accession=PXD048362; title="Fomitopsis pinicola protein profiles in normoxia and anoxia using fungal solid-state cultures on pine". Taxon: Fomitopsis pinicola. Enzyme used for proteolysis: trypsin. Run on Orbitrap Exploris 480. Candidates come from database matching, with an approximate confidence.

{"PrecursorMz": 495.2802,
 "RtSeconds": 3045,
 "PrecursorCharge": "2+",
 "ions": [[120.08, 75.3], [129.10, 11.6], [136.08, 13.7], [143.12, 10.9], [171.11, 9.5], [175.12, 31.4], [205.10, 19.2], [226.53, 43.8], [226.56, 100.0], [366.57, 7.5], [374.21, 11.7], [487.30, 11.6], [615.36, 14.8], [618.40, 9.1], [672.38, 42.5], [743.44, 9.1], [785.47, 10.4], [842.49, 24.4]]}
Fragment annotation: y(1) 175.12; y(3) 374.21; y(4) 487.30; y(5) 615.36; y(6) 672.38; y(7) 785.47; y(8) 842.49; b(2) 205.10; internal-GL-28 143.12; internal-GL 171.11; imm(F) 120.08
ID: FGLGQLAQR
Confidence in the match: firm
Modifications: none
Precursor error: +0.4 ppm
Explained intensity: 57%
Cleavages seen: 7 of 8
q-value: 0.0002
Protein match: GCF C-terminal domain-containing protein (FOMPIDRAFT_1045433, S8EJR4)
Protein positions: 733-741
Residues the ladder does not order: A7-Q8